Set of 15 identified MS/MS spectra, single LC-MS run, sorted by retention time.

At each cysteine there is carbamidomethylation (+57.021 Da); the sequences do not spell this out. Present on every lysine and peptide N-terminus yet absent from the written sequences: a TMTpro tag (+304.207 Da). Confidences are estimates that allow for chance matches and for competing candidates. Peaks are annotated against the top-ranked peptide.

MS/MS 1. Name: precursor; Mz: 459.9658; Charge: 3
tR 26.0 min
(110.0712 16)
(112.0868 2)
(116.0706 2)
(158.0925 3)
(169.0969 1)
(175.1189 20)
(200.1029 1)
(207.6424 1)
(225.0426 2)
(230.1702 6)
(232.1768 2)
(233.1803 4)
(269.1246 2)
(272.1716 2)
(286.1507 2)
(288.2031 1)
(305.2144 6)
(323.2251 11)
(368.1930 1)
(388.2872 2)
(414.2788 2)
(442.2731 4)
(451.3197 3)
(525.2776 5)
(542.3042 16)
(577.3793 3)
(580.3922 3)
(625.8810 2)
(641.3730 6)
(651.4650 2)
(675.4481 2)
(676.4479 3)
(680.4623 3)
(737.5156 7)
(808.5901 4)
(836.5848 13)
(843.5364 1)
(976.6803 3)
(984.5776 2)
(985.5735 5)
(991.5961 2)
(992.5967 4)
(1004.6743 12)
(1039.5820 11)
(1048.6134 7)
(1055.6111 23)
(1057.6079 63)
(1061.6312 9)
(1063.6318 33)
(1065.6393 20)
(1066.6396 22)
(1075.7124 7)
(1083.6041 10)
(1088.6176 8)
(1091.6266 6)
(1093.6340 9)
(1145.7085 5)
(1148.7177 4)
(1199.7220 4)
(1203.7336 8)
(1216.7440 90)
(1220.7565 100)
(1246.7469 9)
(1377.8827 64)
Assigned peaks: 175.1189 y1+ | 542.3042 y5+ | 641.3730 y6+ | 737.5156 b1+ | 836.5848 b2+ | 1004.6743 b4+ | 1075.7124 b5+ | 158.0925 y1-NH3+ | 286.1507 y2-NH3+ | 525.2776 y5-NH3+ | 808.5901 a2+ | 976.6803 a4+ | 1377.8827 prec+ | 112.0868 immonium R-NH3 | 305.2144 intact tag
Call: KVPAAQR
Conf.: 90%
Next best: -
Monoisotopic mass: 1376.8749 Da | Explained intensity: 24%

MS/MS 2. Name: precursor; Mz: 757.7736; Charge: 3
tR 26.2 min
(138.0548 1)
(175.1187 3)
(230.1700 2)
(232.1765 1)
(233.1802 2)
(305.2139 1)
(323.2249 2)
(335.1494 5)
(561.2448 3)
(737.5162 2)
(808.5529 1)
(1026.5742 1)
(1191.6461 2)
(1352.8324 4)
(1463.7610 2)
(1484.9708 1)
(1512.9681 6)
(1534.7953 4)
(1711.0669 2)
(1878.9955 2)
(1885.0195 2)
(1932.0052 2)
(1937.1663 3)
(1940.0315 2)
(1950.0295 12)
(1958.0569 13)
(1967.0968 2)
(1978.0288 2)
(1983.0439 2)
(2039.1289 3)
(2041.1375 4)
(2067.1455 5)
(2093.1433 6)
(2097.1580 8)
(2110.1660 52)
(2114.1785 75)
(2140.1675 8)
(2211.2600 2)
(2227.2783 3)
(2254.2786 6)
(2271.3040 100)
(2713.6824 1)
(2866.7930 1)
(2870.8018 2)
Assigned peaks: 175.1187 y1+ | 335.1494 y2+ | 561.2448 y4+ | 1191.6461 y7+ | 1463.7610 y10+ | 1534.7953 y11+ | 737.5162 b1+ | 808.5529 b2+ | 1512.9681 b6+ | 1711.0669 b8+ | 1937.1663 b10+ | 1484.9708 a6+ | 2271.3040 prec+ | 305.2139 intact tag
Call: KAGSQKPTPECR
Conf.: 90%
Next best: -
Monoisotopic mass: 2270.2987 Da | Explained intensity: 37%

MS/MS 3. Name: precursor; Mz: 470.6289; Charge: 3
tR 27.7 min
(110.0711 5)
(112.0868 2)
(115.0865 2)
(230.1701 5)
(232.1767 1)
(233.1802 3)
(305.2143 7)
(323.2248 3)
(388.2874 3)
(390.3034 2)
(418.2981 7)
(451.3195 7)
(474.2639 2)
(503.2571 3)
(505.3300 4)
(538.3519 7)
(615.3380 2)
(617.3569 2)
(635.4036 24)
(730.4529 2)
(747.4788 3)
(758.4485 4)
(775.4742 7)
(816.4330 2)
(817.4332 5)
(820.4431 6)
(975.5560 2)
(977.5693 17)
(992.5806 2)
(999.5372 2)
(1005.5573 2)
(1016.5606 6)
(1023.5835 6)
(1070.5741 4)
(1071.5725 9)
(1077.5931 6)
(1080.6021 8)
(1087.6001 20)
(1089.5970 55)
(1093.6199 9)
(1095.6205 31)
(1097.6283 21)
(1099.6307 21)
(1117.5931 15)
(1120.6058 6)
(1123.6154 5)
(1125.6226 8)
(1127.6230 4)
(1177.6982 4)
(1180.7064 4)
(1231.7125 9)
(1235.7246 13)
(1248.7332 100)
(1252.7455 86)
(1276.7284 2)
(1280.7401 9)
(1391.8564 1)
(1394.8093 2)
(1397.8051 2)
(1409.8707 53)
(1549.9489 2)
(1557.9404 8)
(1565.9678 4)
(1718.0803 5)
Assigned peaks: 451.3195 y1+ | 538.3519 y2+ | 635.4036 y3+ | 992.5806 y6+ | 418.2981 b1+ | 505.3300 b2+ | 775.4742 b4+ | 975.5560 y6-NH3+ | 758.4485 b4-NH3+ | 390.3034 a1+ | 747.4788 a4+ | 1409.8707 prec+ | 112.0868 immonium R-NH3 | 305.2143 intact tag
Call: LSNRPSK
Conf.: 90%
Next best: -
Monoisotopic mass: 1408.8647 Da | Explained intensity: 19%

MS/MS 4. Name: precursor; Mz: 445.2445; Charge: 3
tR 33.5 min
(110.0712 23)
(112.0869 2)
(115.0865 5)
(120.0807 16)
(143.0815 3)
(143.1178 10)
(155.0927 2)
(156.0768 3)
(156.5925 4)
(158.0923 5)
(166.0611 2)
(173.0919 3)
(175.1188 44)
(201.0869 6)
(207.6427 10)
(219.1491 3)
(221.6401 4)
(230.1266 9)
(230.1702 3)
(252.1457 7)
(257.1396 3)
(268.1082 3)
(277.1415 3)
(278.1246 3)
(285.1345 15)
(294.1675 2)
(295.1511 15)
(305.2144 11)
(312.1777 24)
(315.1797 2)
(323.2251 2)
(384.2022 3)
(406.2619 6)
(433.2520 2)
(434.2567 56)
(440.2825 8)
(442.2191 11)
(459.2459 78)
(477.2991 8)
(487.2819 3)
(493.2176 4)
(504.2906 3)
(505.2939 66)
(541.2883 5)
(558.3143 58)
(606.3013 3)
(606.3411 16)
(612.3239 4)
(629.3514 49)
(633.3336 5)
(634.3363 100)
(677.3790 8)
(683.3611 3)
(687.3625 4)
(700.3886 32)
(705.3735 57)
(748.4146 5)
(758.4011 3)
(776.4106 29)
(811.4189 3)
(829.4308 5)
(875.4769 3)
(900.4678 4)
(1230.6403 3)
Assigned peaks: 175.1188 y1+ | 312.1777 y2+ | 156.5925 y2++ | 459.2459 y3+ | 230.1266 y3++ | 558.3143 y4+ | 629.3514 y5+ | 315.1797 y5++ | 700.3886 y6+ | 829.4308 y7+ | 900.4678 y8+ | 434.2567 b1+ | 505.2939 b2+ | 634.3363 b3+ | 705.3735 b4+ | 776.4106 b5+ | 875.4769 b6+ | 158.0923 y1-NH3+ | 294.1675 y2-H2O+ | 295.1511 y2-NH3+ | 442.2191 y3-NH3+ | 541.2883 y4-NH3+ | 612.3239 y5-NH3+ | 683.3611 y6-NH3+ | 811.4189 y7-H2O+ | 487.2819 b2-H2O+ | 687.3625 b4-H2O+ | 758.4011 b5-H2O+ | 406.2619 a1+ | 477.2991 a2+ | 606.3411 a3+ | 677.3790 a4+ | 748.4146 a5+ | 115.0865 AA-CO internal | 143.0815 AA internal | 173.0919 AE-CO internal | 201.0869 AE internal | 257.1396 FH-CO internal | 285.1345 FH internal | 384.2022 VFH internal | 110.0712 immonium H | 112.0869 immonium R-NH3 | 120.0807 immonium F | 305.2144 intact tag
Call: EAEAAVFHR
Conf.: 99%
Next best: -
Monoisotopic mass: 1332.7111 Da | Explained intensity: 91%

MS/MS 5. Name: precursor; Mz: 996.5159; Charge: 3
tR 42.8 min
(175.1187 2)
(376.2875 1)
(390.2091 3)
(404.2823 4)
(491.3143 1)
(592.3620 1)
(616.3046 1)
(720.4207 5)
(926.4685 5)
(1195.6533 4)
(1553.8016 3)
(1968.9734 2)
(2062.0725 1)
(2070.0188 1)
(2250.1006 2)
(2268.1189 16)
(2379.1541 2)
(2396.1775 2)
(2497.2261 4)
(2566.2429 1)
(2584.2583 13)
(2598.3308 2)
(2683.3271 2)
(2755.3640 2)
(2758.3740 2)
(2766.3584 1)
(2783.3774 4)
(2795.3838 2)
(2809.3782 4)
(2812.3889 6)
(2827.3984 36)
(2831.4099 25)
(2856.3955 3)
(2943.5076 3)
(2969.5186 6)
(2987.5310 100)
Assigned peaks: 175.1187 y1+ | 390.2091 y4+ | 616.3046 y6+ | 926.4685 y10+ | 1195.6533 y12+ | 1553.8016 y16+ | 1968.9734 y20+ | 2070.0188 y21+ | 2268.1189 y23+ | 2396.1775 y24+ | 2497.2261 y25+ | 2584.2583 y26+ | 404.2823 b1+ | 491.3143 b2+ | 592.3620 b3+ | 720.4207 b4+ | 2062.0725 b17+ | 2598.3308 b23+ | 2250.1006 y23-H2O+ | 2379.1541 y24-NH3+ | 2566.2429 y26-H2O+ | 376.2875 a1+ | 2987.5310 prec+
Call: VSTQPTTGTQEASAELRPAAAPESGAR
Conf.: 90%
Next best: -
Monoisotopic mass: 2986.5280 Da | Explained intensity: 64%

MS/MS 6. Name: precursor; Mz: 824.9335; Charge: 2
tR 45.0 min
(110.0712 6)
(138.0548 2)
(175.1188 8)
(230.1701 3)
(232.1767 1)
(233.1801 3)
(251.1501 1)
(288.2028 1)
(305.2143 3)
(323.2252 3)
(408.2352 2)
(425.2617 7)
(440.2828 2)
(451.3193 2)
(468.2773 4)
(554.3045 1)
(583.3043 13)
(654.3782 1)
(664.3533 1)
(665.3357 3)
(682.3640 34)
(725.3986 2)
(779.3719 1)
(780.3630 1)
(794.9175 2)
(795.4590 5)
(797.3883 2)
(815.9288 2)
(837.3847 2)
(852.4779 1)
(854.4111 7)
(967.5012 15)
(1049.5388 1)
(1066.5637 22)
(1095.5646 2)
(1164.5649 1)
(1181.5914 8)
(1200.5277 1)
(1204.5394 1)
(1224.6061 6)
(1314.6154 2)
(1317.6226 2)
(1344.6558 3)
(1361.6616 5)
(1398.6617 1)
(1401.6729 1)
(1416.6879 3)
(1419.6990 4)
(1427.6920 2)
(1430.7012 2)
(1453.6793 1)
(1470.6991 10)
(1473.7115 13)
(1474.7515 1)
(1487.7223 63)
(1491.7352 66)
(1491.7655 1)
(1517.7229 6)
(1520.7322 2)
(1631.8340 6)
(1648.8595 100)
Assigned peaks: 175.1188 y1+ | 288.2028 y2+ | 425.2617 y3+ | 554.3045 y4+ | 797.3883 y6+ | 854.4111 y7+ | 1066.5637 y9+ | 1181.5914 y10+ | 468.2773 b1+ | 583.3043 b2+ | 795.4590 b4+ | 852.4779 b5+ | 967.5012 b6+ | 1095.5646 b7+ | 1224.6061 b8+ | 1361.6616 b9+ | 1474.7515 b10+ | 408.2352 y3-NH3+ | 665.3357 y5-NH3+ | 779.3719 y6-H2O+ | 780.3630 y6-NH3+ | 837.3847 y7-NH3+ | 1049.5388 y9-NH3+ | 1164.5649 y10-NH3+ | 440.2828 a1+ | 654.3782 a3+ | 815.9288 prec-H2O++ | 1648.8595 prec+ | 110.0712 immonium H | 305.2143 intact tag
Call: YDVIGDQEHLR
Conf.: 99%
Next best: -
Monoisotopic mass: 1647.8541 Da | Explained intensity: 49%

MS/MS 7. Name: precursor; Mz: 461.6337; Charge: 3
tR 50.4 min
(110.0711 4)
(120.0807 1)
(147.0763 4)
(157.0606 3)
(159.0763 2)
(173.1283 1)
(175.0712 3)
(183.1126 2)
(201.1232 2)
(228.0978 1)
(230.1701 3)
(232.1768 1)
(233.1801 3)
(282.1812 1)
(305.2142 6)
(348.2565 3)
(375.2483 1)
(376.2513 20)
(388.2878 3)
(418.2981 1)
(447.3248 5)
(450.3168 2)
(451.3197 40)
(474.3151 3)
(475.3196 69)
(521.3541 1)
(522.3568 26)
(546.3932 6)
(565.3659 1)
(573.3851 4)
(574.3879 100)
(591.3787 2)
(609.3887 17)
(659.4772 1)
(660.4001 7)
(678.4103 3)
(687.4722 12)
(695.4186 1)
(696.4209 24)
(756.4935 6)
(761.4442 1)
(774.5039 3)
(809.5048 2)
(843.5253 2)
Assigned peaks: 451.3197 y1+ | 522.3568 y2+ | 609.3887 y3+ | 696.4209 y4+ | 809.5048 y5+ | 376.2513 b1+ | 475.3196 b2+ | 574.3879 b3+ | 687.4722 b4+ | 774.5039 b5+ | 591.3787 y3-H2O+ | 678.4103 y4-H2O+ | 756.4935 b5-H2O+ | 843.5253 b6-H2O+ | 348.2565 a1+ | 447.3248 a2+ | 546.3932 a3+ | 659.4772 a4+ | 147.0763 SS-CO internal | 157.0606 SS-H2O internal | 159.0763 SA internal | 173.1283 IS-CO internal | 175.0712 SS internal | 183.1126 IS-H2O internal | 201.1232 IS internal | 305.2142 intact tag
Call: AVVISSAK
Conf.: 99%
Next best: -
Monoisotopic mass: 1381.8790 Da | Explained intensity: 90%

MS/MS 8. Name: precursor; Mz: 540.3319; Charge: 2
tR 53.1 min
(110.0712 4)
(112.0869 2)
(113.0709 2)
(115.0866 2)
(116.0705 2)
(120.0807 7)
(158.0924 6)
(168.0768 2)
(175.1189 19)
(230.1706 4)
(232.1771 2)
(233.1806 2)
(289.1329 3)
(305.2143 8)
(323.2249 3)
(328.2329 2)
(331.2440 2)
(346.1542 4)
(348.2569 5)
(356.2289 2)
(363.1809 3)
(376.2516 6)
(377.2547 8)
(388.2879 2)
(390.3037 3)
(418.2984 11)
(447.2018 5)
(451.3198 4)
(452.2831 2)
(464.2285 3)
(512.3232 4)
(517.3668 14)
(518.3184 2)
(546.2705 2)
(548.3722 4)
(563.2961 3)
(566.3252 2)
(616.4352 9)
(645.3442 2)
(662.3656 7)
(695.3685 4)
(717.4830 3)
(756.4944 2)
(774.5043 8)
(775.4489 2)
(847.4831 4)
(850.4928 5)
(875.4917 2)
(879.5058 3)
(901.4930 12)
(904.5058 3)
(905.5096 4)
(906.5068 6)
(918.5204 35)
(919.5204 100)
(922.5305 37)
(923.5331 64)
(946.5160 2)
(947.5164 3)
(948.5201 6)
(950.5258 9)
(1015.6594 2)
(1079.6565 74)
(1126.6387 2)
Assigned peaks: 175.1189 y1+ | 363.1809 y3+ | 464.2285 y4+ | 563.2961 y5+ | 662.3656 y6+ | 418.2984 b1+ | 517.3668 b2+ | 616.4352 b3+ | 717.4830 b4+ | 774.5043 b5+ | 158.0924 y1-NH3+ | 289.1329 y2-NH3+ | 346.1542 y3-NH3+ | 447.2018 y4-NH3+ | 546.2705 y5-NH3+ | 645.3442 y6-NH3+ | 756.4944 b5-H2O+ | 390.3037 a1+ | 1079.6565 prec+ | 112.0869 immonium R-NH3 | 305.2143 intact tag
Call: LVVTGMR
Conf.: 99%
Next best: -
Monoisotopic mass: 1078.6493 Da | Explained intensity: 33%

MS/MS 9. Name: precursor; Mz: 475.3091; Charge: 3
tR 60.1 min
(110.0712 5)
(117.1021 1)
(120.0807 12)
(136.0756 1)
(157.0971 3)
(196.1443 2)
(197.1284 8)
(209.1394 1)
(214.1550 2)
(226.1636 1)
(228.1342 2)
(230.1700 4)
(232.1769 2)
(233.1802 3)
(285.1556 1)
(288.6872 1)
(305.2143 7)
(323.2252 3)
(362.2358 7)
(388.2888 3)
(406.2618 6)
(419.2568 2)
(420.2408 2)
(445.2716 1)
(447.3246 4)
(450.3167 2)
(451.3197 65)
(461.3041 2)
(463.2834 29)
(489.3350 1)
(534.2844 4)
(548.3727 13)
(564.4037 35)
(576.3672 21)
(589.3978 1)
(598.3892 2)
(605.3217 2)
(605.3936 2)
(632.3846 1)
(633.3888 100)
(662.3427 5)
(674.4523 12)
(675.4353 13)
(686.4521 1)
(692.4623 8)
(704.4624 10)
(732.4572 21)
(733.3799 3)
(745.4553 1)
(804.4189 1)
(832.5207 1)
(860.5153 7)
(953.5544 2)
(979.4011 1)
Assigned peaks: 451.3197 y1+ | 226.1636 y1++ | 564.4037 y2+ | 692.4623 y3+ | 406.2618 b1+ | 463.2834 b2+ | 576.3672 b3+ | 633.3888 b4+ | 732.4572 b5+ | 860.5153 b6+ | 674.4523 y3-H2O+ | 675.4353 y3-NH3+ | 445.2716 b2-H2O+ | 548.3727 a3+ | 605.3936 a4+ | 704.4624 a5+ | 832.5207 a6+ | 157.0971 GV internal | 228.1342 VQ internal | 285.1556 GVQ internal | 305.2143 intact tag
Call: TGIGVQLK
Conf.: 99%
Next best: -
Monoisotopic mass: 1422.9055 Da | Explained intensity: 79%

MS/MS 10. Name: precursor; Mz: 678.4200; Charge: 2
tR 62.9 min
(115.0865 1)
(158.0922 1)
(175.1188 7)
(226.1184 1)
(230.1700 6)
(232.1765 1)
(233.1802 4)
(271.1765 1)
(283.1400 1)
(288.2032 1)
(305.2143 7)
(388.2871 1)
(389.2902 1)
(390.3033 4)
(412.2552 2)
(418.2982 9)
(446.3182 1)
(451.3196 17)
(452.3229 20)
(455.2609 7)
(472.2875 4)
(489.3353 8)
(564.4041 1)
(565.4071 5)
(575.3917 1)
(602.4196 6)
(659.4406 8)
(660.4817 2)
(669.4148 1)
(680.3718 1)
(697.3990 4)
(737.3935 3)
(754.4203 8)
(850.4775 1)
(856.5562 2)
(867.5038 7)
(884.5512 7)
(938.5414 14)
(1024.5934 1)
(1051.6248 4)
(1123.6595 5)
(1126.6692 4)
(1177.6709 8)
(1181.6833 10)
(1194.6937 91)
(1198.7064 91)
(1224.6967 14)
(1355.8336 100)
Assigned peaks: 175.1188 y1+ | 288.2032 y2+ | 472.2875 y4+ | 697.3990 y6+ | 754.4203 y7+ | 867.5038 y8+ | 938.5414 y9+ | 418.2982 b1+ | 489.3353 b2+ | 602.4196 b3+ | 659.4406 b4+ | 884.5512 b6+ | 158.0922 y1-NH3+ | 271.1765 y2-NH3+ | 455.2609 y4-NH3+ | 680.3718 y6-NH3+ | 737.3935 y7-NH3+ | 850.4775 y8-NH3+ | 390.3033 a1+ | 856.5562 a6+ | 669.4148 prec-H2O++ | 1355.8336 prec+ | 283.1400 GPQ internal | 305.2143 intact tag
Call: LALGPQPSLR
Conf.: 99%
Next best: -
Monoisotopic mass: 1354.8257 Da | Explained intensity: 42%

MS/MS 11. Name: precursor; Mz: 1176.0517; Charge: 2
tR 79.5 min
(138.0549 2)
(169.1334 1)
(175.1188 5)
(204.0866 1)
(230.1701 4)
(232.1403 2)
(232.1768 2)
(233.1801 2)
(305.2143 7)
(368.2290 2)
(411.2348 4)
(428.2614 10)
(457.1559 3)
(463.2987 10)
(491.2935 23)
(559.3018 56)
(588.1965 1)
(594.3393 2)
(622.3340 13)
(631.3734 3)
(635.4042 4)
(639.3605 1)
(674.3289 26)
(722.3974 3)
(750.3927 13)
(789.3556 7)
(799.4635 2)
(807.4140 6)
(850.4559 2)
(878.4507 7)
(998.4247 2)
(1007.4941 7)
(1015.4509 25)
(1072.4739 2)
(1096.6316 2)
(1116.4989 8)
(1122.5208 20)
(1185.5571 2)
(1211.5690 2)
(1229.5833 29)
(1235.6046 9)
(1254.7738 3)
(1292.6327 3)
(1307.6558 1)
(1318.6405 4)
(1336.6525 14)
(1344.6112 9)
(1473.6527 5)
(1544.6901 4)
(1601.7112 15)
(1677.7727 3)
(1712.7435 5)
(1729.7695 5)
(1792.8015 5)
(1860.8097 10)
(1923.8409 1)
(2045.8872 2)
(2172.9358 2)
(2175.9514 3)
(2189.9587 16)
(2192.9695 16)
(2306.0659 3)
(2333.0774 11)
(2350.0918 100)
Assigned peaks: 175.1188 y1+ | 232.1403 y2+ | 428.2614 y4+ | 559.3018 y5+ | 674.3289 y6+ | 789.3556 y7+ | 1015.4509 y9+ | 1116.4989 y10+ | 1229.5833 y11+ | 1344.6112 y12+ | 1473.6527 y13+ | 1544.6901 y14+ | 1601.7112 y15+ | 1729.7695 y16+ | 1860.8097 y17+ | 491.2935 b1+ | 622.3340 b2+ | 750.3927 b3+ | 807.4140 b4+ | 878.4507 b5+ | 1007.4941 b6+ | 1122.5208 b7+ | 1235.6046 b8+ | 1336.6525 b9+ | 1677.7727 b12+ | 1792.8015 b13+ | 1923.8409 b14+ | 411.2348 y4-NH3+ | 998.4247 y9-NH3+ | 1211.5690 y11-H2O+ | 1712.7435 y16-NH3+ | 1318.6405 b9-H2O+ | 463.2987 a1+ | 594.3393 a2+ | 722.3974 a3+ | 850.4559 a5+ | 457.1559 PEDD internal | 588.1965 PEDDM internal | 305.2143 intact tag
Call: WMQGAEDLTPEDDMPVGR
Conf.: 99%
Next best: -
Monoisotopic mass: 2350.0894 Da | Explained intensity: 67%

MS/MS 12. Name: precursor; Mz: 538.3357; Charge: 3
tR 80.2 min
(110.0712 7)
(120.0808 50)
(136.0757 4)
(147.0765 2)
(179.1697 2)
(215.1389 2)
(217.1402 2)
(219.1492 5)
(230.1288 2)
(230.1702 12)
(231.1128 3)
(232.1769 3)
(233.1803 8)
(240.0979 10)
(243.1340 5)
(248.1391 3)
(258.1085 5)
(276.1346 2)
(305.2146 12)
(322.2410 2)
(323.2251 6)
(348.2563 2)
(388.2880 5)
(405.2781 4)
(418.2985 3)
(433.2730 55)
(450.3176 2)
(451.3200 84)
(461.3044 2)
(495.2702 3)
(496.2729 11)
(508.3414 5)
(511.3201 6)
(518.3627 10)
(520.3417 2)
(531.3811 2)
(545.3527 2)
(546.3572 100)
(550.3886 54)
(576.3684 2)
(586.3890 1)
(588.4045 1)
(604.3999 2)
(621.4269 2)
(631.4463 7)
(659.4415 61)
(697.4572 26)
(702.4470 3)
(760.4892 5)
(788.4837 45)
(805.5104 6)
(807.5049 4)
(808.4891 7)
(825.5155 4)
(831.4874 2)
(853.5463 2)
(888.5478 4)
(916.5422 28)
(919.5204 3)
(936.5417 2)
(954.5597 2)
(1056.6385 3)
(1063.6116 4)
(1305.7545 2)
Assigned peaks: 451.3200 y1+ | 550.3886 y2+ | 697.4572 y3+ | 825.5155 y4+ | 954.5597 y5+ | 433.2730 b1+ | 546.3572 b2+ | 659.4415 b3+ | 788.4837 b4+ | 916.5422 b5+ | 1063.6116 b6+ | 807.5049 y4-H2O+ | 808.4891 y4-NH3+ | 936.5417 y5-H2O+ | 405.2781 a1+ | 518.3627 a2+ | 631.4463 a3+ | 760.4892 a4+ | 888.5478 a5+ | 215.1389 LE-CO internal | 240.0979 EQ-H2O internal | 243.1340 LE internal | 248.1391 QF-CO internal | 258.1085 EQ internal | 276.1346 QF internal | 120.0808 immonium F | 305.2146 intact tag
Call: QLLEQFVK
Conf.: 99%
Next best: -
Monoisotopic mass: 1611.9845 Da | Explained intensity: 82%

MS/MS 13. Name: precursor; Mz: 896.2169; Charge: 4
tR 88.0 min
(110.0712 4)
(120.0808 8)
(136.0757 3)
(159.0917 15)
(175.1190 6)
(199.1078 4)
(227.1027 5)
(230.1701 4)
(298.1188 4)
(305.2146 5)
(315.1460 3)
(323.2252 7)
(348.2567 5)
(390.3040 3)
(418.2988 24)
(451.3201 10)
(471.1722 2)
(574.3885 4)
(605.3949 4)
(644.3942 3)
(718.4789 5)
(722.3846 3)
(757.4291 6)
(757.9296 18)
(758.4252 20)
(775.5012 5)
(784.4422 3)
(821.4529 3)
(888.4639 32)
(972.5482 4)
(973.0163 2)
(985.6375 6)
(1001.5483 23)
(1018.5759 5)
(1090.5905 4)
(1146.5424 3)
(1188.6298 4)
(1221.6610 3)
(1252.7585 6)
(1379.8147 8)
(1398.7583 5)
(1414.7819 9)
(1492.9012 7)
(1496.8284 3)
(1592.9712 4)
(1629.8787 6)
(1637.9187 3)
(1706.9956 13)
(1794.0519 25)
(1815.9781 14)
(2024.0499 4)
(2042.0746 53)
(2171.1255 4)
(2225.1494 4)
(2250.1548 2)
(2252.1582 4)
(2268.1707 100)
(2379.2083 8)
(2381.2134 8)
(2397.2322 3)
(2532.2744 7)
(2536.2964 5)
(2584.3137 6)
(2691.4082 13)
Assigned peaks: 175.1190 y1+ | 1090.5905 y9+ | 1414.7819 y12+ | 757.4291 y13++ | 418.2988 b1+ | 644.3942 b3+ | 888.4639 b5+ | 1001.5483 b6+ | 1496.8284 y13-NH3+ | 2024.0499 y18-NH3+ | 2250.1548 y20-NH3+ | 390.3040 a1+ | 471.1722 PEDE internal | 120.0808 immonium F | 159.0917 immonium W | 305.2146 intact tag
Call: IPEDEIWQPEPESVDVPARPITNTFLER
Conf.: 90%
Next best: -
Monoisotopic mass: 3580.8374 Da | Explained intensity: 25%

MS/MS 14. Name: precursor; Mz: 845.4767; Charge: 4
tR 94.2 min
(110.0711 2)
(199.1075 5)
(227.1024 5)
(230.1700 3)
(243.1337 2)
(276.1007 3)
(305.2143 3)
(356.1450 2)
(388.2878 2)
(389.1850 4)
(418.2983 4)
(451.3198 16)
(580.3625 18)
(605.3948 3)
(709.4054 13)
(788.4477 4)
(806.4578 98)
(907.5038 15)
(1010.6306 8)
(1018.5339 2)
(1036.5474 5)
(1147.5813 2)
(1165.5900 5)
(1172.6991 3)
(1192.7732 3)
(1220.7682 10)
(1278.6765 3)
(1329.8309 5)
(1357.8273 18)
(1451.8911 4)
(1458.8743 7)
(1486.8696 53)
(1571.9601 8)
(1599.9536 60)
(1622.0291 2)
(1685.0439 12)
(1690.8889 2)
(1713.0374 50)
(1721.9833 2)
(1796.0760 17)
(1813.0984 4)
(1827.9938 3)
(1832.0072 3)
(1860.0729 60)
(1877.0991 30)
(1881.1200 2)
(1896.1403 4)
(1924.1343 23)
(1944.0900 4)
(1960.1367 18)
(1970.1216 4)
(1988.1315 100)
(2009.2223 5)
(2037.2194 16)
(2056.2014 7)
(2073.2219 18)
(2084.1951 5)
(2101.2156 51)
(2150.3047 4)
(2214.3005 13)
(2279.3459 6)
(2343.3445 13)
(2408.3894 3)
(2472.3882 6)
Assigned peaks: 451.3198 y1+ | 580.3625 y2+ | 709.4054 y3+ | 806.4578 y4+ | 907.5038 y5+ | 1036.5474 y6+ | 1165.5900 y7+ | 1278.6765 y8+ | 418.2983 b1+ | 1010.6306 b3+ | 1220.7682 b5+ | 1357.8273 b6+ | 1486.8696 b7+ | 1599.9536 b8+ | 1713.0374 b9+ | 1860.0729 b10+ | 1988.1315 b11+ | 2101.2156 b12+ | 2214.3005 b13+ | 2343.3445 b14+ | 2472.3882 b15+ | 788.4477 y4-H2O+ | 1018.5339 y6-H2O+ | 1147.5813 y7-H2O+ | 1796.0760 b10-CH4SO+ | 1924.1343 b11-CH4SO+ | 1970.1216 b11-H2O+ | 2037.2194 b12-CH4SO+ | 2084.1951 b12-NH3+ | 2150.3047 b13-CH4SO+ | 2279.3459 b14-CH4SO+ | 2408.3894 b15-CH4SO+ | 1192.7732 a5+ | 1329.8309 a6+ | 1458.8743 a7+ | 1571.9601 a8+ | 1685.0439 a9+ | 1960.1367 a11+ | 2073.2219 a12+ | 199.1075 TP internal | 227.1024 PE internal | 243.1337 EL internal | 276.1007 M(ox)Q internal | 356.1450 PEE internal | 389.1850 IM(ox)Q internal | 110.0711 immonium H | 305.2143 intact tag
Call: ICKPLHELIM(ox)QLLEETPEEK
Conf.: 99%
Next best: -
Monoisotopic mass: 3377.8760 Da | Explained intensity: 91%

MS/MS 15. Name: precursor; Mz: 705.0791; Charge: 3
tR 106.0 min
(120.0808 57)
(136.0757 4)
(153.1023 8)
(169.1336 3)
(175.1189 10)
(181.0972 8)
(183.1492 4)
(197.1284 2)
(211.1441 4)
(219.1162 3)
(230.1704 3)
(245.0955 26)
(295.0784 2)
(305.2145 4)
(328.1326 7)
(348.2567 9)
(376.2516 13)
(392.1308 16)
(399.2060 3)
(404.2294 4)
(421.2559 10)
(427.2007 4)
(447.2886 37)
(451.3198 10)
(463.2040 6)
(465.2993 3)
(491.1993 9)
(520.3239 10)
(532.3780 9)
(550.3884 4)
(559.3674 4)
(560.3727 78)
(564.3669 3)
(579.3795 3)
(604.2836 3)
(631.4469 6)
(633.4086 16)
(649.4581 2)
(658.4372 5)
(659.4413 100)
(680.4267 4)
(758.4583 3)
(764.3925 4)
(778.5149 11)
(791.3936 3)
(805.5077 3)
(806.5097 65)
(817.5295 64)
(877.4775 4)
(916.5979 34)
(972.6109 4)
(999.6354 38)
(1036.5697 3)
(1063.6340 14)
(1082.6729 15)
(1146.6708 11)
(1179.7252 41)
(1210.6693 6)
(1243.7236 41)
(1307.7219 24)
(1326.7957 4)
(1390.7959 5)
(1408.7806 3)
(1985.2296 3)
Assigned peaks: 175.1189 y1+ | 421.2559 y3+ | 520.3239 y4+ | 633.4086 y5+ | 817.5295 y7+ | 916.5979 y8+ | 1063.6340 y9+ | 1210.6693 y10+ | 1307.7219 y11+ | 376.2516 b1+ | 447.2886 b2+ | 560.3727 b3+ | 659.4413 b4+ | 806.5097 b5+ | 404.2294 y3-NH3+ | 999.6354 y9-CH4SO+ | 1146.6708 y10-CH4SO+ | 1243.7236 y11-CH4SO+ | 1390.7959 y12-CH4SO+ | 348.2567 a1+ | 532.3780 a3+ | 631.4469 a4+ | 778.5149 a5+ | 245.0955 PM(ox) internal | 295.0784 M(ox)M(ox) internal | 392.1308 PM(ox)M(ox) internal | 491.1993 PM(ox)M(ox)V internal | 604.2836 PM(ox)M(ox)VL internal | 120.0808 immonium F | 305.2145 intact tag
Call: AAIVFPM(ox)M(ox)VLALVFVR
Conf.: 99%
Next best: -
Monoisotopic mass: 2112.2164 Da | Explained intensity: 80%

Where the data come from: The sample under study is from Rattus norvegicus. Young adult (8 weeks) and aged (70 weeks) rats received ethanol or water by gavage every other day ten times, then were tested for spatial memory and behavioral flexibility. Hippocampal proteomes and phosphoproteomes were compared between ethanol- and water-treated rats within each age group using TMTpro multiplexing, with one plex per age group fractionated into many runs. Experimental condition: material: hippocampus; time: aged (70 weeks old at start); tmt mix: ethanol gavage and water gavage rats; fraction: 15. The digestion used trypsin. These spectra were measured on Q Exactive HF.